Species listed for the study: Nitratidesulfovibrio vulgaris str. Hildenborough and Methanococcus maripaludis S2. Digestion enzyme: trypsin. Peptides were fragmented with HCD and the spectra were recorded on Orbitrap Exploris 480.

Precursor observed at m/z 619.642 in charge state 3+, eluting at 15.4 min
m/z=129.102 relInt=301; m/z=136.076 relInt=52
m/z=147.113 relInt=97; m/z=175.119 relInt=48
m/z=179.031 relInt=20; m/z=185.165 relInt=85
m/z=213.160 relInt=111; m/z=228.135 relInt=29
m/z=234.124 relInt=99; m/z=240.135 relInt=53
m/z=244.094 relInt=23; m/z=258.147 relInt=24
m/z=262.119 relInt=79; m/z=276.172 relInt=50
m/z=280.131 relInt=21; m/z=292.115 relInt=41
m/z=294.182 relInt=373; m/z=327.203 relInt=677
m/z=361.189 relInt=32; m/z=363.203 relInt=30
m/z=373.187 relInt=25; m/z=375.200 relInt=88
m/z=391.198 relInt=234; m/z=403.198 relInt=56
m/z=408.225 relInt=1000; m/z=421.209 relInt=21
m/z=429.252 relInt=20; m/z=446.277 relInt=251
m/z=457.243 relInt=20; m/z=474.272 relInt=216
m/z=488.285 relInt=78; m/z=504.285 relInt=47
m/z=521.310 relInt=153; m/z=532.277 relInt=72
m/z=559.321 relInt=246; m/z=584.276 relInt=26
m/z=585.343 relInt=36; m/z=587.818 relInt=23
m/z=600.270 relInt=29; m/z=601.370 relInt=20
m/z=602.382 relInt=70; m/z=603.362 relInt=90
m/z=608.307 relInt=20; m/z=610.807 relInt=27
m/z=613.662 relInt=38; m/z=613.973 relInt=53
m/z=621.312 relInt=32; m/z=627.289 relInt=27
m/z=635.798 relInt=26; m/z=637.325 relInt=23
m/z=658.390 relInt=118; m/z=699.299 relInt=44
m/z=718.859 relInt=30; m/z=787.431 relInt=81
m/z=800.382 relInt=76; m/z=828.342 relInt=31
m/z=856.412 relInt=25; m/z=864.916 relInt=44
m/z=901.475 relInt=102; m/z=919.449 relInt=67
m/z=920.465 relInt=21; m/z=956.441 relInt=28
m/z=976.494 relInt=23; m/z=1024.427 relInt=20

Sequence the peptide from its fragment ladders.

A precursor at m/z 619.642 with charge 3+ means a neutral mass of 1855.904 Da.

Start at 19.018 (water plus a proton) and follow the y series from the C-terminus:
y1 175.119: +156.101 = R
y3 375.200: +200.081 = a gap that fits A + E, or C + P (order open)
y4 488.285: +113.085 = L/I
y5 559.321: +71.036 = A
y6 658.390: +99.069 = V
y7 787.431: +129.041 = E
y8 901.475: +114.044 = N
Last y ion to MH+: 955.44 = a gap that this step does not resolve

Beginning at a proton (1.007), read the b ions from the N-terminus:
b2 258.147: +257.140 = a gap that fits E + K, or R + T (order open)
b3 421.209: +163.062 = Y
b4 584.276: +163.067 = Y
b5 699.299: +115.023 = D
b6 828.342: +129.043 = E
b7 956.441: +128.099 = K

These steps get as far as <257.140>YYDEKNEVAL<200.081>R, leaving the gaps open. I and L are not distinguished.

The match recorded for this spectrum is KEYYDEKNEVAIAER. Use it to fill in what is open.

257.140: KE, 257.138 by calculation
200.081: AE, 200.080 by calculation
The peptide's calculated mass is 1855.895 Da.

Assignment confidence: secure
Peak assignments:
  175.12 y1
  375.20 y3
  488.29 y4
  559.32 y5
  658.39 y6
  787.43 y7
  901.48 y8
  637.33 y11²⁺
  718.86 y12²⁺
  800.38 y13²⁺
  864.92 y14²⁺
  258.15 b2
  421.21 b3
  584.28 b4
  699.30 b5
  828.34 b6
  956.44 b7
  600.27 b9²⁺
  240.14 b2-H2O
  403.20 b3-H2O
  613.97 precursor-NH3³⁺
  136.08 immonium Y